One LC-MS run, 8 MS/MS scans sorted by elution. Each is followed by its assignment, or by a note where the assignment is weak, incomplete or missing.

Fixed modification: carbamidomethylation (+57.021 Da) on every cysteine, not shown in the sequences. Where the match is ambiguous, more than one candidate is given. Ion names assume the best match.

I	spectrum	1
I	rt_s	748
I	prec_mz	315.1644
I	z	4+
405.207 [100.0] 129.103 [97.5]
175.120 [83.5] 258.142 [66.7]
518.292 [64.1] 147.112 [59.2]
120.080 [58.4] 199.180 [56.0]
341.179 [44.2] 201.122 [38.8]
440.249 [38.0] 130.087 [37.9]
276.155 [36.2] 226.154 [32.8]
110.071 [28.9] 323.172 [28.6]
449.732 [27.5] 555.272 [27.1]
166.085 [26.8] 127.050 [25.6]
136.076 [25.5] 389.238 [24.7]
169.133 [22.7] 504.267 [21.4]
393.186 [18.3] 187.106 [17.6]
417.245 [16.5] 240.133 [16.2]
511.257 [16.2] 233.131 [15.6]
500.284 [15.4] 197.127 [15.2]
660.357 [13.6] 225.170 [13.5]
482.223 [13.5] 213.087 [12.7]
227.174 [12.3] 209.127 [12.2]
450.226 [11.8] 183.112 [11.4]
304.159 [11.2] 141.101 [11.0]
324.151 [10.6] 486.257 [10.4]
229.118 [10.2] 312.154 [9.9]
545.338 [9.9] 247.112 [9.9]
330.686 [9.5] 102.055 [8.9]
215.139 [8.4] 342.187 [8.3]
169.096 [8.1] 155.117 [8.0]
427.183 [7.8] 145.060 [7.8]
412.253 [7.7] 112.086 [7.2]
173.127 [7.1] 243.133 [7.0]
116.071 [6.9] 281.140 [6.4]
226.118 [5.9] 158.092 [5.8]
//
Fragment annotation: H immonium 110.071 | R-NH3 immonium 112.086 | y1-NH3 158.092 | y1 175.120 | b2-CH4SO 183.112 | b2 247.112 | y4²⁺ 281.140 | b3-H2O 342.187 | y6²⁺ 393.186 | y7²⁺ 449.732
Top hit: VM(ox)ILSHDRDR, fairly confident
Error: -0.8 ppm

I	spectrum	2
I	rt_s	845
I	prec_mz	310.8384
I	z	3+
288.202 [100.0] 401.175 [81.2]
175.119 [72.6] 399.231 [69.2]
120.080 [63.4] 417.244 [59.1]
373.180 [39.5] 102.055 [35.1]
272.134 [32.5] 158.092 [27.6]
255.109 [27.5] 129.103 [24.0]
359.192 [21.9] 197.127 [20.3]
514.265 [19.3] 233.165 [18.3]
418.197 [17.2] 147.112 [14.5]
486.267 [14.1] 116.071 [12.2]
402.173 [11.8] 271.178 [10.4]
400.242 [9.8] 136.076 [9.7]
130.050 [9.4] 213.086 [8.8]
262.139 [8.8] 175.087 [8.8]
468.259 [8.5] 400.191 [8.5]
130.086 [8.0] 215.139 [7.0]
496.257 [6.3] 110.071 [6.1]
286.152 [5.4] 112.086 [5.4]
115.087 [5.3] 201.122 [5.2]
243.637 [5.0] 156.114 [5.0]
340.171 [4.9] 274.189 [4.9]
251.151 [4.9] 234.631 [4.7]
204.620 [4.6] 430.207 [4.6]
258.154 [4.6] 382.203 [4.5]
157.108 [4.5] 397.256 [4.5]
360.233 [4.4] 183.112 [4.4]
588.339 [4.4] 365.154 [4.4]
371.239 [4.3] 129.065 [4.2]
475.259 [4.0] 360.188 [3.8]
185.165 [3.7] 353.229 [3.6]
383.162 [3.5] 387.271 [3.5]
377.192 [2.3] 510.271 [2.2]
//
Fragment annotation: E immonium 102.055 | R-NH3 immonium 112.086 | y1-H2O 157.108 | y1-NH3 158.092 | y1 175.119 | b2-NH3 255.109 | internal RE-CO 258.154 | y2-NH3 271.178 | b2 272.134 | internal RE 286.152 | y2 288.202 | a3 373.180 | b3-H2O 383.162 | y3-H2O 399.231 | b3 401.175 | y3 417.244 | a4 486.267 | b4-H2O 496.257 | b4 514.265
Top hit: DREIELR, leaning

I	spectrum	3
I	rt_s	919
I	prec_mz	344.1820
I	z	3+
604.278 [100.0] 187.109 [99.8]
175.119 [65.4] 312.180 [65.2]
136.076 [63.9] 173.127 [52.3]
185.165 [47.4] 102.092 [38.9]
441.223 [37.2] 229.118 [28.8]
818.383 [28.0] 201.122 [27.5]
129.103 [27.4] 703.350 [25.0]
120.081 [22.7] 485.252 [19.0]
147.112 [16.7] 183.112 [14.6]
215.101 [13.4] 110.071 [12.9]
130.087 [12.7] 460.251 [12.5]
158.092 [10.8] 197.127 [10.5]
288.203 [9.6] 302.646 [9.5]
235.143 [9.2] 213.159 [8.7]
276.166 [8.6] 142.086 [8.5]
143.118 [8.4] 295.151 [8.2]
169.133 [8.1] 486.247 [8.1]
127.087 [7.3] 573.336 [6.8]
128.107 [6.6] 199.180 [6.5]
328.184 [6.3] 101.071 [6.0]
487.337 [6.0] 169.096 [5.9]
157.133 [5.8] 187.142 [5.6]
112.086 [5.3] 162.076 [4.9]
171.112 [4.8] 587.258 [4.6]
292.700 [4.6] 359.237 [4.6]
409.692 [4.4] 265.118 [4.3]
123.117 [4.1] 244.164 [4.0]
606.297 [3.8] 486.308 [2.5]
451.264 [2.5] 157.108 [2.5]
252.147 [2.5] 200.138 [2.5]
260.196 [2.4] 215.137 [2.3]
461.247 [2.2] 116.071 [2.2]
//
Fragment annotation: H immonium 110.071 | R-NH3 immonium 112.086 | Y immonium 136.076 | y1-H2O 157.108 | y1-NH3 158.092 | y1 175.119 | a2 185.165 | internal DV-CO 187.109 | internal LD-CO 201.122 | b2 213.159 | internal DV 215.101 | internal LD 229.118 | y2-NH3 295.151 | y4²⁺ 302.646 | y2 312.180 | b3 328.184 | y6²⁺ 409.692 | y3 441.223 | y4-NH3 587.258 | y4 604.278 | y5 703.350 | y6 818.383
Top hit: VLDVYEHR, confident
Error: -0.2 ppm

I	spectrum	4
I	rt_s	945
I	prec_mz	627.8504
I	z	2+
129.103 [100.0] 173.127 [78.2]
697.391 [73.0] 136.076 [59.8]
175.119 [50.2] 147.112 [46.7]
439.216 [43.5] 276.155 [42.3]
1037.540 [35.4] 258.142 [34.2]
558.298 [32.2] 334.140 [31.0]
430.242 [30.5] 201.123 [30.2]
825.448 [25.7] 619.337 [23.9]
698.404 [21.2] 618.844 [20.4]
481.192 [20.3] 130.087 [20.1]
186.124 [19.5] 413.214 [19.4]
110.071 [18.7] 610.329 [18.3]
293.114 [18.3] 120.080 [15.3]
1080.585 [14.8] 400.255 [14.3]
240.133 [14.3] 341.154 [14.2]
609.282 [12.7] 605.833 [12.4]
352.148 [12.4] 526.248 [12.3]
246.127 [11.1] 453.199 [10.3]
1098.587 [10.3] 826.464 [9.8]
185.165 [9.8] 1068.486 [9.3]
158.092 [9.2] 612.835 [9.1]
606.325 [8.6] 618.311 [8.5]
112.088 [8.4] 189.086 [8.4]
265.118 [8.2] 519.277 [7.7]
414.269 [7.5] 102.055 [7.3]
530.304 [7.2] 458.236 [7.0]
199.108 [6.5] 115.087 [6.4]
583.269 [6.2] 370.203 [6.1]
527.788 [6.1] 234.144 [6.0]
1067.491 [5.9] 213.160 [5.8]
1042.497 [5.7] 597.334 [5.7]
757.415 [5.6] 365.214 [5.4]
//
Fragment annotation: R-NH3 immonium 112.088 | y1-NH3 158.092 | a2 173.127 | y1 175.119 | b2 201.123 | b3-H2O 240.133 | b3 258.142 | y4-NH3 413.214 | y4 430.242 | y11-NH3²⁺ 519.277 | y11²⁺ 527.788 | a6 530.304 | b6 558.298 | prec-H2O²⁺ 618.844 | prec-NH3²⁺ 619.337 | y7 697.391 | b9 825.448 | y11-NH3 1037.540 | b12 1080.585
Top hit: SLGGSRPGLPTGR, fairly confident
Error: +1.8 ppm

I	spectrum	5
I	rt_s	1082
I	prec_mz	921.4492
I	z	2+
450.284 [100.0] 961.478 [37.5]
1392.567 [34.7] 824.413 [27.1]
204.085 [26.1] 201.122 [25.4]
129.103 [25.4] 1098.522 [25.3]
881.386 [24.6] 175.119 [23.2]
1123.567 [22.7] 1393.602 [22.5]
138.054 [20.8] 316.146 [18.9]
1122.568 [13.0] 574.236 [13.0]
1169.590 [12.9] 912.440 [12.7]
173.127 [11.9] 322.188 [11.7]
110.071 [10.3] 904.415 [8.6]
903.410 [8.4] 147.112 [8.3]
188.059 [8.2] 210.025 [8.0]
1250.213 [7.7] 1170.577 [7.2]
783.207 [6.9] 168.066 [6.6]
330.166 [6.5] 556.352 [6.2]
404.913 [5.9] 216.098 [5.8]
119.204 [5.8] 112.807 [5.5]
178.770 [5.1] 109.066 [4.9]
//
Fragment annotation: H immonium 110.071 | y1-H2O 129.103 | y1 147.112 | a2 173.127 | b2 201.122 | b3 330.166 | y3 450.284 | b5 574.236 | y7 824.413 | b8 881.386 | prec-H2O²⁺ 912.440 | y8 961.478 | y9 1098.522 | y10 1169.590
Top hit: SLEEDVAHHTTGDFRK, confident
Error: +7.3 ppm
Taxon: Arabidopsis thaliana

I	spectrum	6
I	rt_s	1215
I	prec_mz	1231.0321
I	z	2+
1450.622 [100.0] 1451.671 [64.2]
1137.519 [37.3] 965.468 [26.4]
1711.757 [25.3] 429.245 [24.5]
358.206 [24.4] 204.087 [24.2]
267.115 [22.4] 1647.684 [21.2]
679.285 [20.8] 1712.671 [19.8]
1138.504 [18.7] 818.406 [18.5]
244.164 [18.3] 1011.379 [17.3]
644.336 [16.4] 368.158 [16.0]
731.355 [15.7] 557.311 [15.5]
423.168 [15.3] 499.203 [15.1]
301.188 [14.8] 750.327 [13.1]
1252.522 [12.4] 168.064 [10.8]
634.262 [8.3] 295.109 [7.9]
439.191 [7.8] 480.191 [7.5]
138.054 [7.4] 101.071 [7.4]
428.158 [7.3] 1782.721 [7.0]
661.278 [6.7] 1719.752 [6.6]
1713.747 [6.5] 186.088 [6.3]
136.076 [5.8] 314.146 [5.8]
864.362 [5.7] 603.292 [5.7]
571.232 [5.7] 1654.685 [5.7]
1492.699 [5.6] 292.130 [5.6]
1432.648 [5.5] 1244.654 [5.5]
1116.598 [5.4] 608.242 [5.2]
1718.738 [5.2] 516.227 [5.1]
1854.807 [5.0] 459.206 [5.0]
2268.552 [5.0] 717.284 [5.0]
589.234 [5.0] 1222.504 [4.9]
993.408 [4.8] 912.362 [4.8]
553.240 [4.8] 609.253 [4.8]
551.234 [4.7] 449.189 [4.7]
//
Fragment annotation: Q immonium 101.071 | Y immonium 136.076 | internal QG 186.088 | y2 244.164 | a2 267.115 | internal YQ 292.130 | b2 295.109 | y3 301.188 | internal QGGA 314.146 | y4 358.206 | b3 423.168 | y5 429.245 | b4 480.191 | y7 557.311 | b6 608.242 | y8 644.336 | b7-H2O 661.278 | b7 679.285 | y9 731.355 | b8 750.327 | y10 818.406 | b10 864.362 | y11 965.468 | b11-H2O 993.408 | y13 1137.519 | prec-NH3²⁺ 1222.504 | y14 1252.522 | y16-H2O 1432.648 | y16 1450.622 | y18 1654.685 | y19 1711.757 | b18-H2O 1712.671
Top hit: MYQGGAAAGGM(ox)PTDGDFSSSGAAGGPK, confident
Error: +7.1 ppm

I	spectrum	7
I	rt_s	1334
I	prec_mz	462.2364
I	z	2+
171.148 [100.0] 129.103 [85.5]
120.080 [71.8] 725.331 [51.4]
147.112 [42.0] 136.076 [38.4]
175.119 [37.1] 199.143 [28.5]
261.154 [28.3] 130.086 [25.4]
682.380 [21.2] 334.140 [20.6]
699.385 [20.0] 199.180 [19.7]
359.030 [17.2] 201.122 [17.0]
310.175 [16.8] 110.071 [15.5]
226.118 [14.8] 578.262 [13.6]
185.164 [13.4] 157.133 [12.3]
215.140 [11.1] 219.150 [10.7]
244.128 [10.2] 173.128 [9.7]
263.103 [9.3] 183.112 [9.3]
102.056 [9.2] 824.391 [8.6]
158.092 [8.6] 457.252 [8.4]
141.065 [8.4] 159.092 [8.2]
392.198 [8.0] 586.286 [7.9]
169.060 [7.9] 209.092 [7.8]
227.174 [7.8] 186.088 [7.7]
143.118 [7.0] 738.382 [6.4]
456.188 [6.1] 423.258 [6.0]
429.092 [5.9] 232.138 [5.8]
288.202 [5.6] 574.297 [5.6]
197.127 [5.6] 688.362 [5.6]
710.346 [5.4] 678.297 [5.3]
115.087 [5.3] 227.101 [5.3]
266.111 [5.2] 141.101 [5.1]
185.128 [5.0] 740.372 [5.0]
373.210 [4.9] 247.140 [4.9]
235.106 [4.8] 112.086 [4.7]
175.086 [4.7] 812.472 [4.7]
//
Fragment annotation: F immonium 120.080 | y1-H2O 129.103 | y1-NH3 130.086 | y1 147.112 | a2 171.148 | b2 199.143 | y2-NH3 244.128 | y2 261.154 | internal FDA 334.140 | y3 392.198 | y5 578.262 | y6 725.331 | y7 824.391
Top hit: VVFDAMNK, confident
Error: +0.0 ppm

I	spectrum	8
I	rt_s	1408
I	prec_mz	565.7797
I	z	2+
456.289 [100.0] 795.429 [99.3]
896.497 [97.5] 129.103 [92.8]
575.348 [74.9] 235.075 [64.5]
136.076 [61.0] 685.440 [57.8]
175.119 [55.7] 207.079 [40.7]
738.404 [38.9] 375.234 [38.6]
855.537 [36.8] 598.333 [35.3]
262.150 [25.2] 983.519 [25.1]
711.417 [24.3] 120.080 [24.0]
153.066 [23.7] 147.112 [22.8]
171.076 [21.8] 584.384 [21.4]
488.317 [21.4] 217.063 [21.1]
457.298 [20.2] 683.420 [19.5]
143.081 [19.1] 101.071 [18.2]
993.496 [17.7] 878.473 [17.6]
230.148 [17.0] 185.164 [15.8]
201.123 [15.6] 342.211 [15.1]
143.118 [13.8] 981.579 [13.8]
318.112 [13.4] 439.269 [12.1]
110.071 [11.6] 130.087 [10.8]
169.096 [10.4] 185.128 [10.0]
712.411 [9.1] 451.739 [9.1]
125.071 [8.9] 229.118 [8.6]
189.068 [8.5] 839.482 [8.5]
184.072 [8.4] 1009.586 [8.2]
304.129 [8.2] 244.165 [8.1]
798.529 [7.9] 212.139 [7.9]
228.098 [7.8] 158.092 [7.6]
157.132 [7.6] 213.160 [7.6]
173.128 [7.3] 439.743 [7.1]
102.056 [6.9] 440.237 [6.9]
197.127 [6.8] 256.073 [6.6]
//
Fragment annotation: Y immonium 136.076 | y1-NH3 158.092 | b2-CH4SO 171.076 | internal SI-CO 173.128 | y1 175.119 | internal SI 201.123 | a2 207.079 | b2-H2O 217.063 | b2 235.075 | y2 262.150 | b3-H2O 318.112 | y3 375.234 | y8-H2O²⁺ 439.743 | y8-NH3²⁺ 440.237 | y4 488.317 | y5 575.348 | y6 738.404 | y7 795.429 | y8-H2O 878.473 | y8 896.497 | y9 983.519
Top hit: M(ox)STGYSILSR, confident
Error: +1.0 ppm
Taxon: Arabidopsis thaliana
Likely interfering peptide: VLRDNIQGITKPAIR (3+), giving b2 213.160 | y4 456.289 | y5 584.384 | b5 598.333 | b6 711.417 | y8 855.537

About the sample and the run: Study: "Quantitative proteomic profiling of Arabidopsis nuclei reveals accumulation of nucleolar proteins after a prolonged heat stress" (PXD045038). Species: Arabidopsis thaliana. Recorded for this sample: strain: Col-0; material: seedling nuclei; time: 15-day-old seedlings; medium: MS medium with 1% sucrose; extract: nuclear protein extract. Digestion enzyme: trypsin. The mass spectrometer used for acquisition was Q Exactive Plus.